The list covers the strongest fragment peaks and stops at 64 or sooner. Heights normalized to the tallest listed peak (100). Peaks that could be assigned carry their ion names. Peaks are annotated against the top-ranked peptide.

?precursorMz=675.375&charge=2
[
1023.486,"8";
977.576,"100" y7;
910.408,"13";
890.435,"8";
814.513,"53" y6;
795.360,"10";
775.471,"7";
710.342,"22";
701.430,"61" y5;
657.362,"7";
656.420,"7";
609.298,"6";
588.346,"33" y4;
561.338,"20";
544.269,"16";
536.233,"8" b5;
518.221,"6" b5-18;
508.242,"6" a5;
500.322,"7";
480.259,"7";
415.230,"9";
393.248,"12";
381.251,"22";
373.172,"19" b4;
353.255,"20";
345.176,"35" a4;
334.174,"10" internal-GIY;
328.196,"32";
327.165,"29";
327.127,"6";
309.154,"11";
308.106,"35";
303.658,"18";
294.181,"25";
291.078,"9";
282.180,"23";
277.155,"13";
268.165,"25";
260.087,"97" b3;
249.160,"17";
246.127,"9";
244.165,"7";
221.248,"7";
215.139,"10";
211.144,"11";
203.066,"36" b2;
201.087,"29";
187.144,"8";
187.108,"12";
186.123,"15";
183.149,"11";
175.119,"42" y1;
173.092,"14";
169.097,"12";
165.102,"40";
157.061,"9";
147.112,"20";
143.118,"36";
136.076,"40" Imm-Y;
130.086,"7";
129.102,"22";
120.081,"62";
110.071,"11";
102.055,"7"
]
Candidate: SDGIYIINLK[Carboxymethyl]R - leaning

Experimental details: Species in the dataset: Caenorhabditis elegans and Homo sapiens. The proteins were cleaved with trypsin. Spectra from Q Exactive HF, fragmentation method HCD.